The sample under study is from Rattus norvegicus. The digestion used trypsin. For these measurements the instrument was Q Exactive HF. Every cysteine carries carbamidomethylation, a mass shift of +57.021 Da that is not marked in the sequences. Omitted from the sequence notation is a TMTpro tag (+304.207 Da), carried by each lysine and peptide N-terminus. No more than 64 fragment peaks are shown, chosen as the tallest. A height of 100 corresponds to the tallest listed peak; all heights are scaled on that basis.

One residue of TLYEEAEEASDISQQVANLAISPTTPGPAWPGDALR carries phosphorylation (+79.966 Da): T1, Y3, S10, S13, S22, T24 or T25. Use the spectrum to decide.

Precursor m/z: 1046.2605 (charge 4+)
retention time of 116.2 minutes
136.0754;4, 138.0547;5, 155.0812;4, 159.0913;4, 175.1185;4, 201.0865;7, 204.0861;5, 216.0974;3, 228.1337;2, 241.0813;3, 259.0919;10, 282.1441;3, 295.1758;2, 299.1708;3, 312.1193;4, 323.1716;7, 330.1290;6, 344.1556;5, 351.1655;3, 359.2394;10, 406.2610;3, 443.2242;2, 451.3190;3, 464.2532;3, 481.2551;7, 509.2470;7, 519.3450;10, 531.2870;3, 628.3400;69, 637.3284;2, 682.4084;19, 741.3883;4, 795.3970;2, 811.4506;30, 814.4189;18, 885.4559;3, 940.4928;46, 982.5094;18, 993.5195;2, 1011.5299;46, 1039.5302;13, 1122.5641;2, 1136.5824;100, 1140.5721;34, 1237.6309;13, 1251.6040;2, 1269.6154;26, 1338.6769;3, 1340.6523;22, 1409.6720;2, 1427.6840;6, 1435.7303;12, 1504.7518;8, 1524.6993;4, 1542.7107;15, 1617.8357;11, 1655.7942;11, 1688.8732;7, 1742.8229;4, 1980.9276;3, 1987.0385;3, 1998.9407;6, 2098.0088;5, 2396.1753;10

Assigned site S22: TLYEEAEEASDISQQVANLAIS[Phospho]PTTPGPAWPGDALR. The fragment evidence, y13+ at 1338.6769 and y14+ at 1435.7303, agrees with S22 but not with T24. Agreement with y12+ at 1237.6309, y13+ at 1338.6769 and y14+ at 1435.7303 is found for S22 but not for T25. S22, not S13, is consistent with b15+ at 1998.9407, b16+ at 2098.0088 and b19+ at 2396.1753.

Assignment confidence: 0.99
Fragment annotation: 136.0754: imm Y, 155.0812: PG internal, 159.0913: imm W, 175.1185: y1+, 201.0865: EA internal, 216.0974: SQ internal, 228.1337: QV internal, 241.0813: EE-H2O internal, 259.0919: EE internal, 299.1708: QVA internal, 312.1193: EEA-H2O internal, 323.1716: PGPA internal, 330.1290: EEA internal, 344.1556: SQQ internal, 359.2394: y3+, 406.2610: b1+, 443.2242: SQQV internal, 509.2470: PGPAW internal, 519.3450: b2+, 531.2870: y5+, 628.3400: y6+, 682.4084: b3+, 811.4506: b4+, 814.4189: y7+, 885.4559: y8+, 940.4928: b5+, 982.5094: y9+, 993.5195: b6-H2O+, 1011.5299: b6+, 1039.5302: y10+, 1122.5641: b7-H2O+, 1136.5824: y11+, 1140.5721: b7+, 1237.6309: y12+, 1251.6040: b8-H2O+, 1269.6154: b8+, 1338.6769: y13+, 1340.6523: b9+, 1409.6720: b10-H2O+, 1427.6840: b10+, 1435.7303: y14+, 1504.7518: y15-H3PO4+, 1524.6993: b11-H2O+, 1542.7107: b11+, 1617.8357: y16-H3PO4+, 1655.7942: b12+, 1688.8732: y17-H3PO4+, 1742.8229: b13+, 1980.9276: b15-H2O+, 1987.0385: y20-H3PO4+, 1998.9407: b15+, 2098.0088: b16+, 2396.1753: b19+